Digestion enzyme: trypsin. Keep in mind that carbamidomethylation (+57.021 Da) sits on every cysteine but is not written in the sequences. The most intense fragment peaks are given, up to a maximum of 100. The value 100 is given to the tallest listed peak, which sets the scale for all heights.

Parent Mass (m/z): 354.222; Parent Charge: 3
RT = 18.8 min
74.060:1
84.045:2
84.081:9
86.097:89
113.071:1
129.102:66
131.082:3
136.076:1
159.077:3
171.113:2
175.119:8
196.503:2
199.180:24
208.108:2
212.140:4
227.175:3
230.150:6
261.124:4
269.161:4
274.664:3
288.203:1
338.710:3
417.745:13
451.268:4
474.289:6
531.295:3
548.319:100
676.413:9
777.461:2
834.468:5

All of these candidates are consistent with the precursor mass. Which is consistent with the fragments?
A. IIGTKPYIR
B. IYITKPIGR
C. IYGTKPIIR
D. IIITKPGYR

Best fit: A

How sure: confident
Identified fragments:
y1: 175.119
y2: 288.203
y3: 451.268
y4: 548.319
y4++: 274.664
y5: 676.413
y5++: 338.710
y6: 777.461
y7++: 417.745
y8++: 474.289
b2: 227.175
y4-NH3: 531.295
a2: 199.180
int GT-CO: 131.082
int GT: 159.077
int IG: 171.113
int TK-H2O: 212.140
int TK: 230.150
int PY: 261.124
imm. T: 74.060
imm. K-NH3: 84.081
imm. L/I: 86.097
imm. Y: 136.076